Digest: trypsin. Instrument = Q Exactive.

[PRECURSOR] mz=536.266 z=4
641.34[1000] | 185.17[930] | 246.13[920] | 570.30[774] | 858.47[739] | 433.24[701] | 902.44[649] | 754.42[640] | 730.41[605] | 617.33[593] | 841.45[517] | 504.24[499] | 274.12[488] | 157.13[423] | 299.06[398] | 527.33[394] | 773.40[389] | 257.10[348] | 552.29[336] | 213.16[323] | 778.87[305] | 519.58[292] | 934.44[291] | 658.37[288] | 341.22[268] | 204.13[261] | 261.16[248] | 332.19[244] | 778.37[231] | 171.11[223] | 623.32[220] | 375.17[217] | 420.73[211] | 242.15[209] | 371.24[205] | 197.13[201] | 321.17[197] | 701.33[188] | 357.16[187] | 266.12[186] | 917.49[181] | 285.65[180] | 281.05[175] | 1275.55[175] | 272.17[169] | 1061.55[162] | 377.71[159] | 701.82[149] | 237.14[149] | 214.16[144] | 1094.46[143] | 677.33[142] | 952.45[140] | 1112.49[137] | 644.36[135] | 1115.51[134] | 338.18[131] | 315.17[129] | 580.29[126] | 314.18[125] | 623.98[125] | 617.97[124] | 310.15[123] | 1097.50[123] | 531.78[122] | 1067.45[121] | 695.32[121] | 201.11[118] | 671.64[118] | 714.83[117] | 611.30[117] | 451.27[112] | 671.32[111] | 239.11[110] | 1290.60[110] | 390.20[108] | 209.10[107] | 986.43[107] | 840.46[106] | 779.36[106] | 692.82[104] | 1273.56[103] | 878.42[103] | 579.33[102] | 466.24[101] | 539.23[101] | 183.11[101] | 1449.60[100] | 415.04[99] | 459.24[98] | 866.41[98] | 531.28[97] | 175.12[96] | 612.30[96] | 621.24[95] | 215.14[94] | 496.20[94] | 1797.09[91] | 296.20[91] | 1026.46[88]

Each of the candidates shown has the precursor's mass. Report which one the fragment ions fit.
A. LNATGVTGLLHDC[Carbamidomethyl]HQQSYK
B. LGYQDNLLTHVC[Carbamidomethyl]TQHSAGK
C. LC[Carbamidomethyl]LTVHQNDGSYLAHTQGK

C; LC[Carbamidomethyl]LTVHQNDGSYLAHTQGK.

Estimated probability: 99%
Fragment matches:
y2 204.13
a2 246.13
b2 274.12
y5²⁺ 285.65
int. AHT 310.15
y3-H2O 314.18
y3-NH3 315.17
y6²⁺ 321.17
y3 332.19
int. TVH 338.18
int. C[Carbamidomethyl]LT-H2O 357.16
int. C[Carbamidomethyl]LT 375.17
y7²⁺ 377.71
y4 433.24
int. LTVH 451.27
y8²⁺ 459.24
int. TVHQ 466.24
y10²⁺ 531.28
y10²⁺+i 531.78
y5-H2O 552.29
y5 570.30
y6-H2O 623.32
y6 641.34
y13-NH3²⁺ 701.33
y7 754.42
y14²⁺ 778.37
y14²⁺+i 778.87
y16²⁺ 878.42
y8 917.49
y10 1061.55
y12 1290.60
Likely also present: VIQIINENK (2+), giving b2 213.16, y2 261.16, b3 341.22, y3 390.20, y4 504.24, y5 617.33, y6 730.41, y7 858.47